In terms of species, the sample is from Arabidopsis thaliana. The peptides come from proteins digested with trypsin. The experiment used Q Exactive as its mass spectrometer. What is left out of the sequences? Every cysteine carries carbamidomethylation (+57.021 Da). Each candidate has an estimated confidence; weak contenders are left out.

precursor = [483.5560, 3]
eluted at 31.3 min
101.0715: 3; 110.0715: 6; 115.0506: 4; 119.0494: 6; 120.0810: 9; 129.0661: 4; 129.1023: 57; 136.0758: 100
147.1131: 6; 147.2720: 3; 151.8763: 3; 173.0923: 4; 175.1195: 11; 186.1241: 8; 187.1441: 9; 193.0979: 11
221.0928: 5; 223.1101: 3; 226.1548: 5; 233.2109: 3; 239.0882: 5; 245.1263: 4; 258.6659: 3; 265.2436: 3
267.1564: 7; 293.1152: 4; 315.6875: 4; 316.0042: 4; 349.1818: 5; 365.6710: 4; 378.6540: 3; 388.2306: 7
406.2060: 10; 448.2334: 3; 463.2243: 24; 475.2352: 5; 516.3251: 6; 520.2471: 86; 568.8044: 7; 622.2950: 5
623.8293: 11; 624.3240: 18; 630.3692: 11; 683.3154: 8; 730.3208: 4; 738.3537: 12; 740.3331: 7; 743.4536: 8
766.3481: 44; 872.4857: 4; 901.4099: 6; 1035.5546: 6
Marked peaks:
mz,ion
175.1195,y1
349.1818,y3
406.2060,y4
463.2243,y5
520.2471,y6
683.3154,y7
740.3331,y8
448.2334,b4
622.2950,b6
766.3481,b8
245.1263,y2-NH3
223.1101,y5-H2O++
738.3537,a8
115.0506,int(GG)
193.0979,int(GY-CO)
221.0928,int(GY)
120.0810,immonium F
136.0758,immonium Y
Likeliest peptide: GRFSSSSGYGGGSSR
Estimated confidence: 99%
Formula: C58H89N21O23; Calculated monoisotopic mass: 1447.6440 Da; Cleavages seen: 9 of 14; Source protein: Keratin, type I cytoskeletal 9 (KRT9, P35527); Peptide ends: one end was not made by the enzyme; Order taken from the database: G1-S4